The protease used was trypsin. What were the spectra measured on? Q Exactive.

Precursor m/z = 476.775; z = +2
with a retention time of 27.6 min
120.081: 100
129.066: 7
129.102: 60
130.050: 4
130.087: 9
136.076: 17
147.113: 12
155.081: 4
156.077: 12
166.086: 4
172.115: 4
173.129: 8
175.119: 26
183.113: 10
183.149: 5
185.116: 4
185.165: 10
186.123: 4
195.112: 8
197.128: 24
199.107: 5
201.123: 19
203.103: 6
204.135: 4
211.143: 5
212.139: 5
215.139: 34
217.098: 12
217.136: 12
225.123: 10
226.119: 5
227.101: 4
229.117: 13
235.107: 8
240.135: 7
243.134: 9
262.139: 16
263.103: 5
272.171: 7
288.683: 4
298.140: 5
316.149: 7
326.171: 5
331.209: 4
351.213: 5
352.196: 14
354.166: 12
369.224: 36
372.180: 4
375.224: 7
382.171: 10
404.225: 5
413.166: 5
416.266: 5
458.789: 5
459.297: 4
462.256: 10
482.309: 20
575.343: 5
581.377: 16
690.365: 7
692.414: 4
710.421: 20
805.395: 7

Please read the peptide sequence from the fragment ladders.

With m/z 476.775 and charge 2+, the precursor has a neutral mass of 951.535 Da.

The y series is read from the C-terminus and starts from water plus a proton (19.018):
y1 175.119: +156.101 = R
y2 272.171: +97.052 = P
y3 369.224: +97.053 = P
y4 482.309: +113.085 = L/I
y5 581.377: +99.068 = V
y6 710.421: +129.044 = E
Going from the last y ion to the whole peptide (MH+): 242.12 = perhaps E + L/I, or K + N (order unknown)

b series, reading in from the N-terminus, initial value a proton (1.007):
b2 243.134: +242.127 = perhaps E + L/I, or K + N (order unknown)
b3 372.180: +129.046 = E

So far the sequence reads {242.127}EVLPPR, with masses in place of the unread parts. Read L as L or I.

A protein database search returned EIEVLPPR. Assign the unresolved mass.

Gap 242.127 -> EI (242.127)
Whole peptide: calculated 951.539 Da, measured 951.535.

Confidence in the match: almost certain, 99%
Identified fragments: 175.119 is y1, 272.171 is y2, 369.224 is y3, 482.309 is y4, 581.377 is y5, 710.421 is y6, 243.134 is b2, 372.180 is b3, 351.213 is y3-18, 352.196 is y3-17, 692.414 is y6-18, 225.123 is b2-18, 354.166 is b3-18, 215.139 is a2